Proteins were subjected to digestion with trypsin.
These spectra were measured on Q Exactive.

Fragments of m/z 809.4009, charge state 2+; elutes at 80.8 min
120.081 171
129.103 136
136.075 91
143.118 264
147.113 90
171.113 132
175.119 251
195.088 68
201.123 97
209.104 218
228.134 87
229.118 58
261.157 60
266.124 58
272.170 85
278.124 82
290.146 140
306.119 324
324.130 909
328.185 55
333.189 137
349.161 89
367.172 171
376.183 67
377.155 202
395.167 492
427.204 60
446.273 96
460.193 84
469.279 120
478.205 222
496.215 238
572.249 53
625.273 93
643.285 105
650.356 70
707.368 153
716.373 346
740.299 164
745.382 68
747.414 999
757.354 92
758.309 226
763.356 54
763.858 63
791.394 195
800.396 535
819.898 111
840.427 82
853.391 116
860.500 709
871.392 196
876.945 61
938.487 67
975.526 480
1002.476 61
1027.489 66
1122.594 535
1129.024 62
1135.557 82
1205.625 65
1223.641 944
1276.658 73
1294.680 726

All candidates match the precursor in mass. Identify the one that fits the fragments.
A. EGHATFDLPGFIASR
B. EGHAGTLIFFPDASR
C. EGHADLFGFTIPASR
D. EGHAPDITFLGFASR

Option A, EGHATFDLPGFIASR.

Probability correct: 99%
Fragment matches: 175.119 (y1), 333.189 (y3), 446.273 (y4), 650.356 (y6), 747.414 (y7), 860.500 (y8), 975.526 (y9), 1122.594 (y10), 1223.641 (y11), 1294.680 (y12), 716.373 (y13++), 324.130 (b3), 395.167 (b4), 496.215 (b5), 643.285 (b6), 758.309 (b7), 871.392 (b8), 1205.625 (y11-H2O), 1276.658 (y12-H2O), 707.368 (y13-H2O++), 306.119 (b3-H2O), 377.155 (b4-H2O), 478.205 (b5-H2O), 625.273 (b6-H2O), 740.299 (b7-H2O), 853.391 (b8-H2O), 367.172 (a4), 800.396 (precursor-H2O++), 195.088 (int(GH)), 201.123 (int(DL-CO)), 209.104 (int(HA)), 229.118 (int(DL)), 266.124 (int(GHA)), 120.081 (immonium F)